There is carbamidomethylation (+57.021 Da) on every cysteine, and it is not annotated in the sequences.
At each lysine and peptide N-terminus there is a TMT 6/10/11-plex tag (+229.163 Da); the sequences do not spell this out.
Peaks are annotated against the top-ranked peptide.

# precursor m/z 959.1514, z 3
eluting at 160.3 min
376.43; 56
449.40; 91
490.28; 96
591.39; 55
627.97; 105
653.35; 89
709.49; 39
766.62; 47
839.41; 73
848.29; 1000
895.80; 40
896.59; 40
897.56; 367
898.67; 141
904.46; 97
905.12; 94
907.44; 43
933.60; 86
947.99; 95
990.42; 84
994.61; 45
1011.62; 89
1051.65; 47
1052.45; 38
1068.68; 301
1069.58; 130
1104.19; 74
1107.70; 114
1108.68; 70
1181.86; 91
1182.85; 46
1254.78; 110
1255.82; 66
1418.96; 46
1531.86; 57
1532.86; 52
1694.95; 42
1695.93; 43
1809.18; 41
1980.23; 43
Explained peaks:
- y1, 376.43
- y3, 653.35
- y5, 897.56
- y5^2, 449.40
- y6, 1011.62
- y7, 1068.68
- y8, 1181.86
- y8^2, 591.39
- b6, 907.44
- b7, 994.61
- b8, 1107.70
- b9, 1254.78
- b9^2, 627.97
- b10^2, 709.49
- b11, 1531.86
- b11^2, 766.62
- b12, 1694.95
- b12^2, 848.29
- b13^2, 904.46
- b15^2, 990.42
- y7-NH3, 1051.65
- b2-NH3 or y2, 490.28
- y5 isotope, 898.67
- y7 isotope, 1069.58
- b8 isotope, 1108.68
- y8 isotope, 1182.85
- b9 isotope, 1255.82
- b11 isotope, 1532.86
- b12 isotope, 1695.93
Sequence: YNGIDDSLFYNYIGNPFYNK
Reliability: 0.99
PTMs: only the fixed ones | Elemental formula: C130[13C]8H193N27[15N]2O38 | Error: +1.9 ppm | Explained intensity: 84% | Cleavages seen: 12 of 19 | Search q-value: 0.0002 | Species: Paratrimastix pyriformis | Neutral mass: 2874.432 Da

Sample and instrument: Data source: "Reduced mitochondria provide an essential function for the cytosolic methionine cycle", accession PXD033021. Sample organism: Paratrimastix pyriformis. Sample details: material: cells; tmt channels: differential centrifugation subcellular fractions (LOPIT). enzyme=trypsin. The instrument in this experiment was Orbitrap Fusion; ions were fragmented by CID. The fragment scans are low resolution (about ±0.5 m/z).